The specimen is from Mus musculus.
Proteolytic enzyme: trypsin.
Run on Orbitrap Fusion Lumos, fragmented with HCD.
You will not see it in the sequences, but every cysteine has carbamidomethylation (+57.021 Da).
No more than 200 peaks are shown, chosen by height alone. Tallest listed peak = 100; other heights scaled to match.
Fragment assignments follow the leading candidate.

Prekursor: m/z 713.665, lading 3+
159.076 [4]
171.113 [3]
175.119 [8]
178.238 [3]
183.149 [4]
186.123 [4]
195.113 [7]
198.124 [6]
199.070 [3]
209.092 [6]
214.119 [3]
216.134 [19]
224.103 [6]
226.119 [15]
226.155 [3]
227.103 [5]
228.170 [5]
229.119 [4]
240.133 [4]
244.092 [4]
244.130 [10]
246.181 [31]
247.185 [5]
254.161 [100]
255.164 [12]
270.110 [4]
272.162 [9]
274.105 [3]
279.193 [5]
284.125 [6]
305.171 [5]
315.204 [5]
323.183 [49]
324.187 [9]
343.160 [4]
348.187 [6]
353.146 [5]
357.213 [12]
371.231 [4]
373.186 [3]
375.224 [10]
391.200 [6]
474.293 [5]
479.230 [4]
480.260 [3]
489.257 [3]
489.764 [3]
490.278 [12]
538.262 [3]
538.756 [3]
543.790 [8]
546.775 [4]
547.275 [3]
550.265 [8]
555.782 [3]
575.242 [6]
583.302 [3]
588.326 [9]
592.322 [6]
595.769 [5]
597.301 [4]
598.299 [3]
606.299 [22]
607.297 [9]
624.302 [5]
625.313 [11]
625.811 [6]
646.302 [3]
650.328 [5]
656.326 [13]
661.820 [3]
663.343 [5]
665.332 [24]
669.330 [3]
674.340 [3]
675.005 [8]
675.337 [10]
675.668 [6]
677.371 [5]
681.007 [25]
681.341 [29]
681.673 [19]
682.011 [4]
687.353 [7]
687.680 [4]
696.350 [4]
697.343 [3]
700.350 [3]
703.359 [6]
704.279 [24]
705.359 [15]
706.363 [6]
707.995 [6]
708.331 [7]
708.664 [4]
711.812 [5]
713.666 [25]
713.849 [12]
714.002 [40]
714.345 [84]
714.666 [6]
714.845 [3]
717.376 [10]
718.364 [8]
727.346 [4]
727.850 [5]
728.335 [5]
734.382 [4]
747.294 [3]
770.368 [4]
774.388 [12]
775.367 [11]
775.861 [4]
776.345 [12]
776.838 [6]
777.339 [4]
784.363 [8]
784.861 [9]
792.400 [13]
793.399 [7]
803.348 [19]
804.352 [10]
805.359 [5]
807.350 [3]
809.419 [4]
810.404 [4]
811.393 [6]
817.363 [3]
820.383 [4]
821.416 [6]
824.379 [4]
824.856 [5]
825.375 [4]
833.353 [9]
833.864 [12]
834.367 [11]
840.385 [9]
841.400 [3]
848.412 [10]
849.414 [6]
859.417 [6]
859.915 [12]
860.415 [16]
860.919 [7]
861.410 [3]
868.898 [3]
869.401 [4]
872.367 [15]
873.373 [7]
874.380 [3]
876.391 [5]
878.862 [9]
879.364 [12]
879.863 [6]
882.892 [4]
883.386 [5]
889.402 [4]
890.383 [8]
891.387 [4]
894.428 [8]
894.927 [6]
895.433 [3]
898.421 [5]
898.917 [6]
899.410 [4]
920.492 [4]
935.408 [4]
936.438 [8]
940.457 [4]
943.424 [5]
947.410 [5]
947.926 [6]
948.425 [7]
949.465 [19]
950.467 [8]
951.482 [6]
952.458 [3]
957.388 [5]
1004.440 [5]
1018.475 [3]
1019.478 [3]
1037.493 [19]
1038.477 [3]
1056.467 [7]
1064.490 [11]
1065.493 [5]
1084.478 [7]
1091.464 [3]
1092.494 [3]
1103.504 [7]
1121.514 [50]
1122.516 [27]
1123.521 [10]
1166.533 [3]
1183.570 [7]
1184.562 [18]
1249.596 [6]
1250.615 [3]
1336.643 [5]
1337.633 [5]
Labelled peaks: y2 +VK at 246.181, y3 +E at 375.224, y4 +V at 474.293, y5 +N at 588.326, y6 +E at 717.376, y7 +M at 848.412, y8 +T at 949.465, y9 +D at 1064.490, y10 +G at 1121.514, y11 +K at 1249.596, y11²⁺ at 625.313, y12 +S at 1336.643, y13²⁺ +V at 718.364, y15²⁺ +GE at 811.393, y16²⁺ +P at 859.915, y17²⁺ +S[+79.9663] at 943.424, b2 +RP at 254.161, b5 +S[+79.9663]PG at 575.242, b6 +E at 704.279, b7 +V at 803.348, b8 +S at 890.383, b9 +K at 1018.475, b10²⁺ +G at 538.262, b11²⁺ +D at 595.769, b13²⁺ +TM at 711.812, b14²⁺ +E at 776.345, b15²⁺ +N at 833.353, b16²⁺ +V at 882.892, b17²⁺ +E at 947.410, y2-H2O at 228.170, y3-H2O at 357.213, y6-NH3 at 700.350, y10-H2O at 1103.504, y17-H3PO4²⁺ at 894.428, b3-H3PO4 at 323.183, b6-H3PO4 at 606.299, b7-H3PO4 at 705.359, b8-H3PO4 at 792.400, b8-H2O at 872.367, b9-H3PO4 at 920.492, b10-H3PO4²⁺ at 489.257, b11-H3PO4²⁺ at 546.775, b12-H3PO4²⁺ at 597.301, b14-H3PO4²⁺ at 727.346, b15-H3PO4²⁺ at 784.363, b15-NH3²⁺ at 824.856, b17-H3PO4²⁺ at 898.421, precursor-H3PO4³⁺ at 681.007, precursor-NH3³⁺ at 707.995, precursor³⁺ at 713.666, internal-KG at 186.123, internal-SK-H2O at 198.124, internal-NV at 214.119, internal-SK at 216.134, internal-EV at 229.119, internal-EN at 244.092, internal-GDT at 274.105, internal-PGE at 284.125, internal-VSK at 315.204, internal-ENV at 343.160, y2 isotope at 247.185, b2 isotope at 255.164, b3-H3PO4 isotope at 324.187, b11-H3PO4²⁺ isotope at 547.275, b6-H3PO4 isotope at 607.297, y11²⁺ isotope at 625.811, precursor-H3PO4³⁺ isotope at 681.341, precursor-H3PO4³⁺ 2nd isotope at 681.673, precursor-H3PO4³⁺ 3rd isotope at 682.011, b7-H3PO4 isotope at 706.363, precursor-NH3³⁺ isotope at 708.331, precursor-NH3³⁺ 2nd isotope at 708.664, precursor³⁺ isotope at 714.002, b14-H3PO4²⁺ isotope at 727.850, b15-H3PO4²⁺ isotope at 784.861, b8-H3PO4 isotope at 793.399, b7 isotope at 804.352, b7 2nd isotope at 805.359, y7 isotope at 849.414, y16²⁺ isotope at 860.415, y16²⁺ 2nd isotope at 860.919, b8-H2O isotope at 873.373, b8-H2O 2nd isotope at 874.380, b16²⁺ isotope at 883.386, b8 isotope at 891.387, y17-H3PO4²⁺ isotope at 894.927, y17-H3PO4²⁺ 2nd isotope at 895.433, b17-H3PO4²⁺ isotope at 898.917, b17-H3PO4²⁺ 2nd isotope at 899.410, y8 isotope at 950.467, b9 isotope at 1019.478, y9 isotope at 1065.493, y10 isotope at 1122.516, y10 2nd isotope at 1123.521
Potential peptides:
  RPS[+79.9663]PGEVSKGDTMENVEVK (0.99)
Modified residues: phosphorylation on S3 | Cleavages seen: 16 of 18 | Taxon: Mus musculus